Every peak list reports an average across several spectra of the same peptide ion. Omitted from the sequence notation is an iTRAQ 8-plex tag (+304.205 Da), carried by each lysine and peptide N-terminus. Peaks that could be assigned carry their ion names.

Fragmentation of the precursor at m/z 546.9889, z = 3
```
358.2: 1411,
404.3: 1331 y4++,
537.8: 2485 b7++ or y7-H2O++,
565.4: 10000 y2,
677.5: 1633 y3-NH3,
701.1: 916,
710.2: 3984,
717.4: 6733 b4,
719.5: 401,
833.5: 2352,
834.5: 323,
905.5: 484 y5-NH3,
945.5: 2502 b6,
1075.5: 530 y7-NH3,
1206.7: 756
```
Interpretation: IEAVDLENK
Confidence: almost certain, 99%
Could also be: -
PTMs: only the fixed ones; Intensity explained: 72%; Backbone bonds with an ion: 4 of 8; Species: Arabidopsis thaliana; Order not shown by the fragments: I1-V4, N8-K9

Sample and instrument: The sample comes from Arabidopsis thaliana. Dissociation method: CID. MS2 resolution: low (0.5 m/z tolerance).